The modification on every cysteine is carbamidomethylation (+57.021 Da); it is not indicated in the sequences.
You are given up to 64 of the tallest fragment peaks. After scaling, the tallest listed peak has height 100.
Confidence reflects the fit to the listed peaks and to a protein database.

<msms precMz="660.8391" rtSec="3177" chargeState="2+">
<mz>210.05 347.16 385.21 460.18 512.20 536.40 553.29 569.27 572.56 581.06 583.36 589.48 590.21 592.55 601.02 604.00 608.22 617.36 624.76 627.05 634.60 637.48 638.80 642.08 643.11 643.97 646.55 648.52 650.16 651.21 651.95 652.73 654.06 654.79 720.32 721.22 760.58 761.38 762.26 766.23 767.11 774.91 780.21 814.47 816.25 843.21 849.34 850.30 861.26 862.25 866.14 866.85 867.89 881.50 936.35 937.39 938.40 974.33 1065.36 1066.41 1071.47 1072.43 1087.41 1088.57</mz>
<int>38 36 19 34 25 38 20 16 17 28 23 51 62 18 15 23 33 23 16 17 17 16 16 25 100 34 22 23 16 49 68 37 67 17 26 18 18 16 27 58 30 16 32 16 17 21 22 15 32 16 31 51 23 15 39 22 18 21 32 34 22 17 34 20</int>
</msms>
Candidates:
1) AAIESEMEILSK - secure
PTMs: none; Chemical formula: C56H97N13O21S; Theoretical neutral mass: 1319.6643 Da; Precursor mass error: -0.5 ppm; Explained intensity: 29%; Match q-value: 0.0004; Precursor neutral mass: 1319.664 Da
Ion assignments:
- y3, 347.16
- b4, 385.21
- y4, 460.18
- y10^2, 590.21
- p-18^2, 651.95
- y6, 720.32
- b8-18, 843.21
- y7, 849.34
- y7 iso1, 850.30
- b8, 861.26
- b8 iso1, 862.25
- y8, 936.35
- y8 iso1, 937.39
- b9, 974.33
- y9, 1065.36
- b10, 1087.41
- b10 iso1, 1088.57

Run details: Peptides were generated by digestion with trypsin. Fragmentation | CID. Expect fragment mass errors of up to 0.5 m/z.